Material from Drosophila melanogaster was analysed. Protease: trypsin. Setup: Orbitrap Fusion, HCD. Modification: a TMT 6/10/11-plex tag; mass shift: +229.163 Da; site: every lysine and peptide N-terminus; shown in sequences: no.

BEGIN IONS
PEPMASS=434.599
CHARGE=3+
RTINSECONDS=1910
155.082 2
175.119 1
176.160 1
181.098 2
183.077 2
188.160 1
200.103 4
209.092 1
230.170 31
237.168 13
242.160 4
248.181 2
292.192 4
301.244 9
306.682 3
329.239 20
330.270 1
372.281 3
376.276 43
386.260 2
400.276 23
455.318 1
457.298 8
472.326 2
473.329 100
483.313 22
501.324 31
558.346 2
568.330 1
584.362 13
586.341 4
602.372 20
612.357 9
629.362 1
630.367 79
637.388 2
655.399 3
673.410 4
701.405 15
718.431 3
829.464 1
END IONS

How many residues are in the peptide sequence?
The peptide is 8 residues long.

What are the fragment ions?
200.103 -> int(AQ), 230.170 -> tag ion, 237.168 -> y2++, 301.244 -> a1, 329.239 -> b1, 372.281 -> a2, 376.276 -> y1, 400.276 -> b2, 455.318 -> y2-H2O, 473.329 -> y2, 483.313 -> b3-H2O, 501.324 -> b3, 584.362 -> y3-NH3, 602.372 -> a4, 612.357 -> b4-H2O, 630.367 -> b4, 655.399 -> y4-NH3, 673.410 -> a5, 701.405 -> b5, 829.464 -> b6

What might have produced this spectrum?
VATEAQPK (near certain)